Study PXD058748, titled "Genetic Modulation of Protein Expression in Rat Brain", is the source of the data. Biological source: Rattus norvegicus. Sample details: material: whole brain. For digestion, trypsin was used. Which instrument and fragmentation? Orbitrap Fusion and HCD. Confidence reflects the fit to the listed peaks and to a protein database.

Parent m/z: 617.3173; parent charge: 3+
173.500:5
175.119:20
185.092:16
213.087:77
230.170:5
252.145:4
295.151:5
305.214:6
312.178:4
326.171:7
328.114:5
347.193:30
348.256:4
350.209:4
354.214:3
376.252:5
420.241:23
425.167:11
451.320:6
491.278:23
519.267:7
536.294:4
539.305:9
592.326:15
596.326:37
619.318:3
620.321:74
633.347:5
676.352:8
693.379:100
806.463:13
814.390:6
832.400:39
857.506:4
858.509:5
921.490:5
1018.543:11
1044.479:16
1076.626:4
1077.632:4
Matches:
1) [+304.2071]-DAEPDPDLPGGGLHR (99%)
Modifications: a TMTpro tag on the N-terminus
Elemental formula: C73[13C]7H125N21[15N]2O27
Monoisotopic mass: 1848.9291 Da
Mass error: +0.5 ppm
Backbone bonds with an ion: 11 of 14
Fragment ions: 175.119 y1; 185.092 internal PD-CO; 213.087 internal PD; 295.151 y2-NH3; 305.214 intact tag; 312.178 y2; 326.171 internal PDL; 328.114 internal DPD; 347.193 y7²⁺; 420.241 b1; 425.167 internal PDPD; 491.278 b2; 519.267 internal PGGGLH; 539.305 y5; 592.326 a3; 596.326 y6; 620.321 b3; 676.352 y7-NH3; 693.379 y7; 806.463 y8; 814.390 b5-H2O; 832.400 b5; 921.490 y9; 1018.543 y10; 1044.479 b7